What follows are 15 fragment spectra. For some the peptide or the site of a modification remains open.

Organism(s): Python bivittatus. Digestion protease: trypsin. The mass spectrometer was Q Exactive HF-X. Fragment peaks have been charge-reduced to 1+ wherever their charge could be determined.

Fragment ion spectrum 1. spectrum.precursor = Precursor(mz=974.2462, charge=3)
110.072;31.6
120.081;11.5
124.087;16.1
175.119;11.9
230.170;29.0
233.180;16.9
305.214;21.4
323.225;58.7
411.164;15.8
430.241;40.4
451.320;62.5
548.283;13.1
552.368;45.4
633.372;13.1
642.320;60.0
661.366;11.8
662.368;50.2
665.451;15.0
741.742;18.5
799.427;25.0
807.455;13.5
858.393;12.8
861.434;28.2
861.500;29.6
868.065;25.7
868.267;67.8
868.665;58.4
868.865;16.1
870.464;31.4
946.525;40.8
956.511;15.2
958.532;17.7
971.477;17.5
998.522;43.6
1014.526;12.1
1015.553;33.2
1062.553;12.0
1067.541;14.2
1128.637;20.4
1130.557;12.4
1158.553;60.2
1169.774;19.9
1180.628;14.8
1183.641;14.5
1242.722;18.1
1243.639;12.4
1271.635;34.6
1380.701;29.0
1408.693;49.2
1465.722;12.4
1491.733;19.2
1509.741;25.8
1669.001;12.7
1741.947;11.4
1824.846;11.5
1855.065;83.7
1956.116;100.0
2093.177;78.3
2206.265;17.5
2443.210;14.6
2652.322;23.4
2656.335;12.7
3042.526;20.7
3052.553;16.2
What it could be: no reliable match

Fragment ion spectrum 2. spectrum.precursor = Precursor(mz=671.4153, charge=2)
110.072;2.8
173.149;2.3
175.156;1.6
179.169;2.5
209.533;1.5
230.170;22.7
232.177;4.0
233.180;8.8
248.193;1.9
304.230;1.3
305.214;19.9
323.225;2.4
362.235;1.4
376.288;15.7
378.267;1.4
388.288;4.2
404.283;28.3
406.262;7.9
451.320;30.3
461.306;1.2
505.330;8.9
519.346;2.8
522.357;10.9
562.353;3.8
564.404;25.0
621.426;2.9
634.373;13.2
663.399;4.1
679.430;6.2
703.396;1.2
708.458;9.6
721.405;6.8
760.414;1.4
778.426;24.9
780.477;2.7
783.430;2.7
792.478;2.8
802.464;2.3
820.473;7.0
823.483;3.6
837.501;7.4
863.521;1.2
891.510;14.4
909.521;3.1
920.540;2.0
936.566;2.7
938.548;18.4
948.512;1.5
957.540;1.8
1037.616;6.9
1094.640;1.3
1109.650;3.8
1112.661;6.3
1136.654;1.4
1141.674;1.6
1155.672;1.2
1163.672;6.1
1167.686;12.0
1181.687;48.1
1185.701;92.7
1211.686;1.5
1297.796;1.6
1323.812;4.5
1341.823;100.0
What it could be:
1) (tmtpro)-VTGTDLK(tmtpro): 95%
Molecular formula: C47[13C]14H106N10[15N]4O18
Theoretical neutral mass: 1340.8161 Da
Matched intensity: 50%
Fragment assignments: y1 451.320, y2 564.404, y3 679.430, y4 780.477, y5 837.501, y6 938.548, b1 404.283, b2 505.330, b3 562.353, b4 663.399, b5 778.426, b6 891.510, y5-NH3 820.473, y6-H2O 920.540, b5-H2O 760.414, a1 376.288, a6 863.521, precursor 1341.823, whole tag 305.214

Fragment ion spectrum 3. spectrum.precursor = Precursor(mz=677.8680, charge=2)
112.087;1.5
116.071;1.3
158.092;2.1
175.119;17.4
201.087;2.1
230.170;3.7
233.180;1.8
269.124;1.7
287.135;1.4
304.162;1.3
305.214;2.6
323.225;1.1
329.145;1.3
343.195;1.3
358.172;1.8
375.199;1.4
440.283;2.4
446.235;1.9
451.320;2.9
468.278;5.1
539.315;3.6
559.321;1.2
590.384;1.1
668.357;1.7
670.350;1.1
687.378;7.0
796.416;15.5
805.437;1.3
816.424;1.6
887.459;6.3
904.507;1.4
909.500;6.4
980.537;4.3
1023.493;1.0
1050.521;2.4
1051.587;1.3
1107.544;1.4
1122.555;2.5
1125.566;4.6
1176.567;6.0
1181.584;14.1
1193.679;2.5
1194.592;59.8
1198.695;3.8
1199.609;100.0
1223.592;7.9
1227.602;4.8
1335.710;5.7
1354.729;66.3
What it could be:
1) (tmtpro)-YAEQLAAER: 99%
Molecular formula: C53[13C]7H96N14[15N]2O19
Theoretical neutral mass: 1353.7213 Da
Matched intensity: 40%
Fragment assignments: y1 175.119, y2 304.162, y3 375.199, y4 446.235, y5 559.321, y6 687.378, y7 816.424, y8 887.459, b1 468.278, b2 539.315, b3 668.357, b4 796.416, b5 909.500, b6 980.537, y1-NH3 158.092, y2-NH3 287.135, y3-NH3 358.172, y6-NH3 670.350, a1 440.283, precursor 1354.729, int AEQ 329.145, imm(R-NH3) 112.087, whole tag 305.214

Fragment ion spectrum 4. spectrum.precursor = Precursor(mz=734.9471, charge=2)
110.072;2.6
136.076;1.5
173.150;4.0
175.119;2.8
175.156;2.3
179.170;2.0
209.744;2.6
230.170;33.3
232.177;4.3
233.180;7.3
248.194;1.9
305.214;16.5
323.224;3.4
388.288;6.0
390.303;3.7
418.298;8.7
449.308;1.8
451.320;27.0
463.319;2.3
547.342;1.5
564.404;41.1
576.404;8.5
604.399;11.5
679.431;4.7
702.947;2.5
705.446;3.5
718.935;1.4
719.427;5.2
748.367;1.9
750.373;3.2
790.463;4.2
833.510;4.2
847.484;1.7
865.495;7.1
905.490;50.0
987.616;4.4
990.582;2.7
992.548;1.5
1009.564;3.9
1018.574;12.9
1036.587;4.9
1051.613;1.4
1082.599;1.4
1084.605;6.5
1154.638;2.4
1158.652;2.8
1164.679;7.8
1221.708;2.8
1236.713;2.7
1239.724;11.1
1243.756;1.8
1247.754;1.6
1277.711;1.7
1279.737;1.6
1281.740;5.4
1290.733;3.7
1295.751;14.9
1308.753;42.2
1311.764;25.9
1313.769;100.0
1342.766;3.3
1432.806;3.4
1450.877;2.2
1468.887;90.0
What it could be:
1) (tmtpro)-SVDLADIK(tmtpro): 50%
2) (tmtpro)-SVLDADIK(tmtpro): 25%
3) (tmtpro)-ISREDLK(tmtpro): 5%
Fragment assignments under the best match: y1 451.320, y2 564.404, y3 679.431, b4 719.427, b5 790.463, b6 905.490, b7 1018.574, a2 463.319, a7 990.582, precursor 1468.887, whole tag 305.214

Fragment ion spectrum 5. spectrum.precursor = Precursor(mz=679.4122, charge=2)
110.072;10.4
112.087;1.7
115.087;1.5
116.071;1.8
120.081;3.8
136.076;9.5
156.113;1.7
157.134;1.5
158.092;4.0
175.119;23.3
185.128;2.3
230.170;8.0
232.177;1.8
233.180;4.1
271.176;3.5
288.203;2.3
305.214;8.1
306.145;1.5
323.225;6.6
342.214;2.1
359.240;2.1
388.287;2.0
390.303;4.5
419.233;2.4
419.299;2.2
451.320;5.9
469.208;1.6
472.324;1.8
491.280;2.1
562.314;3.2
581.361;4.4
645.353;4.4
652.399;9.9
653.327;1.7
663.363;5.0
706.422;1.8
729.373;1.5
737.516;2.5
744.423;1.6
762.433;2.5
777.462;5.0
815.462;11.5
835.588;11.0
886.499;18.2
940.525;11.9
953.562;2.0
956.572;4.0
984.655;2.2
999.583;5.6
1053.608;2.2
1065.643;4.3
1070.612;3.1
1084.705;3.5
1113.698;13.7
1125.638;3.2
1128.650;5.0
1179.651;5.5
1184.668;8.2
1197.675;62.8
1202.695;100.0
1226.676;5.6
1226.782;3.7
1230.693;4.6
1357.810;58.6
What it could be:
1) (tmtpro)-LYAYALALR: 98%
Molecular formula: C59[13C]7H105N13[15N]2O15
Theoretical neutral mass: 1356.8090 Da
Matched intensity: 38%
Fragment assignments: y1 175.119, y2 288.203, y3 359.240, y4 472.324, y6 706.422, y7 777.462, y8 940.525, b2 581.361, b3 652.399, b4 815.462, b5 886.499, b6 999.583, b7 1070.612, y1-NH3 158.092, y2-NH3 271.176, y3-NH3 342.214, a1 390.303, precursor 1357.810, int AYA 306.145, int AYAL 419.233, int YAYA 469.208, imm(R-NH3) 112.087, imm(Y) 136.076, whole tag 305.214

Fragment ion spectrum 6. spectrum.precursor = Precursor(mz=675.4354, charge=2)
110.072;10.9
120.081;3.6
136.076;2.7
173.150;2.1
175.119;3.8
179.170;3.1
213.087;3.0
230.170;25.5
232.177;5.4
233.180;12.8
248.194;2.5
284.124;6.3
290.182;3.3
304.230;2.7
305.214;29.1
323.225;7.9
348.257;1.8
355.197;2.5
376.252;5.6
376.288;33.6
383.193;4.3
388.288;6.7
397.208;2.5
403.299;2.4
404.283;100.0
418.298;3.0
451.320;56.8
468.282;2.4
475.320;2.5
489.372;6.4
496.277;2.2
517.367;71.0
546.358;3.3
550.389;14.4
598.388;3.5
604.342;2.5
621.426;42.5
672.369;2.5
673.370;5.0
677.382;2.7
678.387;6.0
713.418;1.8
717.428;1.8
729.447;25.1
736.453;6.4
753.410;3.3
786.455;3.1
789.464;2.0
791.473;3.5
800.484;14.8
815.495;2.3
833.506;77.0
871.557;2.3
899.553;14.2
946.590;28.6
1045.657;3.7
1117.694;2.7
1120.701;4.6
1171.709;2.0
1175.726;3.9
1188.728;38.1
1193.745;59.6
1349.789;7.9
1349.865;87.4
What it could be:
1) (tmtpro)-VLPDAVK(tmtpro): 95%
Molecular formula: C50[13C]14H110N10[15N]4O16
Theoretical neutral mass: 1348.8575 Da
Matched intensity: 69%
Fragment assignments: y1 451.320, y2 550.389, y3 621.426, y4 736.453, y5 833.506, y6 946.590, b1 404.283, b2 517.367, b4 729.447, b5 800.484, b6 899.553, y5-H2O 815.495, a1 376.288, a2 489.372, a6 871.557, precursor 1349.865, int PD 213.087, int PDA 284.124, int PDAV 383.193, int LPDA 397.208, whole tag 305.214

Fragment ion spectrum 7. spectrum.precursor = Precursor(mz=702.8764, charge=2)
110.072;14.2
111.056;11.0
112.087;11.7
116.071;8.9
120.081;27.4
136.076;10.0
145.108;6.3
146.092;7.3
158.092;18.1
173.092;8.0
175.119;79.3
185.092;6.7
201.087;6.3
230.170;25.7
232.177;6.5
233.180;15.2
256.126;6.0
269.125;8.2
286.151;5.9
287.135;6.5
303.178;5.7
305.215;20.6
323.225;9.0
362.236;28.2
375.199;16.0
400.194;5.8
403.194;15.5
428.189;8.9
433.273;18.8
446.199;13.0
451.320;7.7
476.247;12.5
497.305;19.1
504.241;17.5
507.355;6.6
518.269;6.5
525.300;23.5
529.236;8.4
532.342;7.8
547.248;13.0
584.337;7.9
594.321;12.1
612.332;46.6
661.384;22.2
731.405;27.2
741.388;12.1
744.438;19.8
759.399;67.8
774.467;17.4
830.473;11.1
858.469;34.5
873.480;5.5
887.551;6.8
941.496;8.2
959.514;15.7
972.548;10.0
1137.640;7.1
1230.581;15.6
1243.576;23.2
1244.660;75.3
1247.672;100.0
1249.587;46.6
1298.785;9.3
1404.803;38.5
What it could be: none found

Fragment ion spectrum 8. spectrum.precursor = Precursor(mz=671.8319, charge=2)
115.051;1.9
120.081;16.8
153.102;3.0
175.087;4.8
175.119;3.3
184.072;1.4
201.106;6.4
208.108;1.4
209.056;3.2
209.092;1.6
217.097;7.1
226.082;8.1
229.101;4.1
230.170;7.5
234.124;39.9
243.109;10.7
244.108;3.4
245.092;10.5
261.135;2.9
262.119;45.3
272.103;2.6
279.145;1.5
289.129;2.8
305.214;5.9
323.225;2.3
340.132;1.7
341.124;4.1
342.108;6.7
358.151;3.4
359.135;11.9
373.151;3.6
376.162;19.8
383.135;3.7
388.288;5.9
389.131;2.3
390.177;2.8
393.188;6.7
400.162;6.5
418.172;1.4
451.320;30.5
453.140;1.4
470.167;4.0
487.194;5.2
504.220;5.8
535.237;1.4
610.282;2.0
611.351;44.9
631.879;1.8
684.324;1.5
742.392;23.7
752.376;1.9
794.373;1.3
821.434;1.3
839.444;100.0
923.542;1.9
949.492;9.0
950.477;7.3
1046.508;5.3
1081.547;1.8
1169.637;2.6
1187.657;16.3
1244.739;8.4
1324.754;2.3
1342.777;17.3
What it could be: not identified

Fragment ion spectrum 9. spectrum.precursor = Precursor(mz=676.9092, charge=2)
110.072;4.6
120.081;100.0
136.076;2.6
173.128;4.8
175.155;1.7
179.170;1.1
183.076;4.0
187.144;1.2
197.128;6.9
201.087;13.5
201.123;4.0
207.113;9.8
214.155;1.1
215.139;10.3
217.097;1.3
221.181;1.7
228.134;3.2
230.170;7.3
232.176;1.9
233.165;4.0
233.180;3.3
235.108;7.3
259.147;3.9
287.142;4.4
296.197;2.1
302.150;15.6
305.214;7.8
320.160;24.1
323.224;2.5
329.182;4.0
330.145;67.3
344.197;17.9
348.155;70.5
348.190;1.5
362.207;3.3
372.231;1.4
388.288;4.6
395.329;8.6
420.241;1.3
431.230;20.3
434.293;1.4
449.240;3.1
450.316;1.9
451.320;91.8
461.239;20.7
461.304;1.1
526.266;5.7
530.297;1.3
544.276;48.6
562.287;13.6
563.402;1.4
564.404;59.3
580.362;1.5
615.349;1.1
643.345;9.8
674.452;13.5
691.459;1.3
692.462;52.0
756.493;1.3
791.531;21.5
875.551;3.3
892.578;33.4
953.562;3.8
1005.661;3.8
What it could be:
1) (ac)-ASFITVQLK(tmtpro): 95%
Molecular formula: C57[13C]7H106N12[15N]2O17
Theoretical neutral mass: 1351.8036 Da
Matched intensity: 87%
Fragment assignments: y1 451.320, y2 564.404, y3 692.462, y4 791.531, y5 892.578, y6 1005.661, b2 201.087, b3 348.155, b4 461.239, b5 562.287, y1-NH3 434.293, y3-H2O 674.452, y5-NH3 875.551, b2-H2O 183.076, b3-H2O 330.145, b5-H2O 544.276, b6-H2O 643.345, a3 320.160, int TV-CO 173.128, int IT-CO 187.144, int IT-H2O 197.128, int TV 201.123, int SF-CO 207.113, int IT 215.139, int SF-H2O 217.097, int VQ 228.134, int SF 235.108, int TVQ 329.182, int FIT-H2O 344.197, int SFI 348.190, int FIT 362.207, int SFIT 449.240, imm(F) 120.081, whole tag 305.214

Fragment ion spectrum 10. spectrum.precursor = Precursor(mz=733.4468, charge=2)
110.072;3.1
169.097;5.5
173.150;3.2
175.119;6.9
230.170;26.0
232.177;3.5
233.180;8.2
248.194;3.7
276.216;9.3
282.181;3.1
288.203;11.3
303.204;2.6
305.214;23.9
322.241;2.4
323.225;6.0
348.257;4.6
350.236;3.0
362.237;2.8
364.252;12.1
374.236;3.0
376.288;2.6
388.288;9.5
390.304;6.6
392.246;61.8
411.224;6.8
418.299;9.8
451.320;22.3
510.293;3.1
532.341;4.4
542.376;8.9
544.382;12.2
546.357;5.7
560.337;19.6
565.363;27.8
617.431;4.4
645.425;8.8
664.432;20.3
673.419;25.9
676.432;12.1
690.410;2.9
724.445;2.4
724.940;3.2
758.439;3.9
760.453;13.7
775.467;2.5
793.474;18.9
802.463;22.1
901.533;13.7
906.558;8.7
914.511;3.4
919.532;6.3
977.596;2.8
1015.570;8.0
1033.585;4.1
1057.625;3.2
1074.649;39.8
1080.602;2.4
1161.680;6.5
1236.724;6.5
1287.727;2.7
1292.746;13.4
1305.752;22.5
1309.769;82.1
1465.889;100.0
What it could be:
1) (tmtpro)-SPAIEVNK(tmtpro): 98%
Molecular formula: C53[13C]14H114N12[15N]4O19
Theoretical neutral mass: 1464.8797 Da
Matched intensity: 57%
Fragment assignments: y1 451.320, y2 565.363, y3 664.432, y4 793.474, y5 906.558, y6 977.596, y7 1074.649, b1 392.246, b3 560.337, b4 673.419, b5 802.463, b6 901.533, b7 1015.570, y4-H2O 775.467, y7-NH3 1057.625, a1 364.252, a3 532.341, a4 645.425, precursor-H2O^2+ 724.445, precursor-NH3^2+ 724.940, precursor 1465.889, int PAI 282.181, int PAIE 411.224, int PAIEV 510.293, whole tag 305.214

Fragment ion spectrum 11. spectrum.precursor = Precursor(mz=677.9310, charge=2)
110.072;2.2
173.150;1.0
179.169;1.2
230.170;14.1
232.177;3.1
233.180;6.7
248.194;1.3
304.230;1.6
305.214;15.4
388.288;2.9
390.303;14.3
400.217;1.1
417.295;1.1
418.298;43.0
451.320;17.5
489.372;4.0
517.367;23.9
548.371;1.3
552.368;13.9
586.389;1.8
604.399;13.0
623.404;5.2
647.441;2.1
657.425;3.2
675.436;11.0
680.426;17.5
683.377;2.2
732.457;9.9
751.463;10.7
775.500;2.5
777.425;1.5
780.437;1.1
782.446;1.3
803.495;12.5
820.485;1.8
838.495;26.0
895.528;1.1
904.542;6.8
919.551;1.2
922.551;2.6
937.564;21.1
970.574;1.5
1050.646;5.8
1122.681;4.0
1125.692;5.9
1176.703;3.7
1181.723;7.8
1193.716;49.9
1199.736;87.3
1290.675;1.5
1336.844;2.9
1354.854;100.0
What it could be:
1) (tmtpro)-LVSAGATK(tmtpro): 99%
Molecular formula: C48[13C]14H109N11[15N]4O17
Theoretical neutral mass: 1353.8477 Da
Matched intensity: 63%
Fragment assignments: y1 451.320, y2 552.368, y3 623.404, y4 680.426, y5 751.463, y6 838.495, y7 937.564, b1 418.298, b2 517.367, b3 604.399, b4 675.436, b5 732.457, b6 803.495, b7 904.542, y6-H2O 820.485, y7-H2O 919.551, b3-H2O 586.389, b4-H2O 657.425, a1 390.303, a2 489.372, a4 647.441, a6 775.500, precursor 1354.854, whole tag 305.214

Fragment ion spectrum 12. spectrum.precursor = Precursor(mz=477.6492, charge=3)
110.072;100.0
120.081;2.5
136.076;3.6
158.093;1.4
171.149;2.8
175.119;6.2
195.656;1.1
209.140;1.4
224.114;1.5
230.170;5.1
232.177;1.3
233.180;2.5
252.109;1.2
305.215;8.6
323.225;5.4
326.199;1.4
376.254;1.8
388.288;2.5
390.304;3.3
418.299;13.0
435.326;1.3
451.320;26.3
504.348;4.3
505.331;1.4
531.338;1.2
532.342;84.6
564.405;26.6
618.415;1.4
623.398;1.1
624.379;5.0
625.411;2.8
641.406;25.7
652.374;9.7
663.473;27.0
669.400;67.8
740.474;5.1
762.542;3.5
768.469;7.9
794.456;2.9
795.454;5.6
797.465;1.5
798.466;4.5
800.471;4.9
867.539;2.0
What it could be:
1) (tmtpro)-INHVVLK(tmtpro): 95%
Molecular formula: C54[13C]14H117N13[15N]4O15
Theoretical neutral mass: 1429.9266 Da
Matched intensity: 85%
Fragment assignments: y1 451.320, y2 564.405, y3 663.473, y4 762.542, b1 418.299, b2 532.342, b3 669.400, b4 768.469, b5 867.539, b3-NH3 652.374, b3-H2O^2+ 326.199, a1 390.304, a2 504.348, a3 641.406, a4 740.474, int NH-CO 224.114, int NH 252.109, imm(H) 110.072, whole tag 305.215

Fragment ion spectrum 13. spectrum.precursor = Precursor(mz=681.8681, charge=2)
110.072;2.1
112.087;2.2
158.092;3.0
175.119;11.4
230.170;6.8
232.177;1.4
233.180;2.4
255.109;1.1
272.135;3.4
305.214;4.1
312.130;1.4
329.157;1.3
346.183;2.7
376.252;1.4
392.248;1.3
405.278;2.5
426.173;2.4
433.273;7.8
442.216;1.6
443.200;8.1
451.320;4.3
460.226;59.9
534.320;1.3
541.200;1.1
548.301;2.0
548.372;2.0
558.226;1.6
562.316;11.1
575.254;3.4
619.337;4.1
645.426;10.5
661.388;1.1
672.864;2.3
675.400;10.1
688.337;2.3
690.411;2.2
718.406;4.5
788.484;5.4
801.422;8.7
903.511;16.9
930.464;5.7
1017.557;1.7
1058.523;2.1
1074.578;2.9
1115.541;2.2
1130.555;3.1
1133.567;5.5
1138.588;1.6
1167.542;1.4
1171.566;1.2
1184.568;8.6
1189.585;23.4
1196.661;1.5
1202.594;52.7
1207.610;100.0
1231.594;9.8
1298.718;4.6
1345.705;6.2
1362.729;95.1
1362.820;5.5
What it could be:
1) (tmtpro)-QELLDNGNR: 99%
Molecular formula: C50[13C]7H96N16[15N]2O20
Theoretical neutral mass: 1361.7224 Da
Matched intensity: 50%
Fragment assignments: y1 175.119, y3 346.183, y4 460.226, y5 575.254, y6 688.337, y7 801.422, y8 930.464, b1 433.273, b2 562.316, b3 675.400, b4 788.484, b5 903.511, b6 1017.557, b7 1074.578, y1-NH3 158.092, y2-NH3 272.135, y3-NH3 329.157, y4-H2O 442.216, y4-NH3 443.200, y5-NH3 558.226, a1 405.278, a2 534.320, precursor-H2O^2+ 672.864, precursor 1362.729, imm(R-NH3) 112.087, whole tag 305.214

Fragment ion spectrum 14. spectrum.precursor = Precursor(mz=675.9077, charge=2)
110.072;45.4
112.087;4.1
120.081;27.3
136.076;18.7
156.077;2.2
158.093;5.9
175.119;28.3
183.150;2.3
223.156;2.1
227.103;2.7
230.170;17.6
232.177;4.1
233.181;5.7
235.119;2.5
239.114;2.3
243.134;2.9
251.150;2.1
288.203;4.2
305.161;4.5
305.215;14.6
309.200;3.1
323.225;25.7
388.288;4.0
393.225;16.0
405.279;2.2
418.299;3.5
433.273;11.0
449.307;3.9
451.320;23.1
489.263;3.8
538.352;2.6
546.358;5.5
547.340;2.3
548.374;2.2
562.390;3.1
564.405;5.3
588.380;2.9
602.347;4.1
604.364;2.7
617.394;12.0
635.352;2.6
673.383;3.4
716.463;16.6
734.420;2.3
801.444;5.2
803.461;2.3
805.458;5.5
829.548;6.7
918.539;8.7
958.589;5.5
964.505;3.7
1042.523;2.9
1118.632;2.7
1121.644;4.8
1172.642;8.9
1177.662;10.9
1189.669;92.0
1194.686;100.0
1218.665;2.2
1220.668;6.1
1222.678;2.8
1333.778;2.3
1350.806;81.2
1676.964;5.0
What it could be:
1) (tmtpro)-QLAVIEAFR: 98%
Molecular formula: C56[13C]7H104N14[15N]2O16
Theoretical neutral mass: 1349.7992 Da
Matched intensity: 36%
Fragment assignments: y1 175.119, y3 393.225, y5 635.352, y6 734.420, y7 805.458, y8 918.539, b1 433.273, b2 546.358, b3 617.394, b4 716.463, b5 829.548, b6 958.589, y1-NH3 158.093, y2-NH3 305.161, a1 405.279, precursor 1350.806, imm(R-NH3) 112.087, imm(F) 120.081, whole tag 305.215

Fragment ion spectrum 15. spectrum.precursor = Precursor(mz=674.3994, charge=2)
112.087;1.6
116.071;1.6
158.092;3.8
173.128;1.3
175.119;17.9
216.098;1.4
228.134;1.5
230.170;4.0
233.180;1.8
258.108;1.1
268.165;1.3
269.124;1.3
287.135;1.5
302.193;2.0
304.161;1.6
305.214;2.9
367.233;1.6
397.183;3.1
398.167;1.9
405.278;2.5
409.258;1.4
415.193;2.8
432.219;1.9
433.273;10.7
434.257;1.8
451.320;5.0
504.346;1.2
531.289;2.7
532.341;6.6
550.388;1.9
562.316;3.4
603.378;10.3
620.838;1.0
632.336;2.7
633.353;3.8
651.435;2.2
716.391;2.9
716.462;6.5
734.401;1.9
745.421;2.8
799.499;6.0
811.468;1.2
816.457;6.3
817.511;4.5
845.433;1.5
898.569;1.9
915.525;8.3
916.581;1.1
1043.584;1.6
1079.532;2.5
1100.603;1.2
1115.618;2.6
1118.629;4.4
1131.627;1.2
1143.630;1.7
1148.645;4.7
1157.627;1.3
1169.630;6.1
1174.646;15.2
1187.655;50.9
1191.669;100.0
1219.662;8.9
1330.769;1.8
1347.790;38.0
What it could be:
1) (tmtpro)-QVALTVQER: 99%
Molecular formula: C52[13C]7H103N15[15N]2O18
Theoretical neutral mass: 1346.7843 Da
Matched intensity: 36%
Fragment assignments: y1 175.119, y2 304.161, y3 432.219, y4 531.289, y5 632.336, y6 745.421, y7 816.457, y8 915.525, b1 433.273, b2 532.341, b3 603.378, b4 716.462, b5 817.511, b6 916.581, y1-NH3 158.092, y2-NH3 287.135, y3-NH3 415.193, b5-H2O 799.499, b6-H2O 898.569, a1 405.278, a2 504.346, precursor 1347.790, imm(R-NH3) 112.087, whole tag 305.214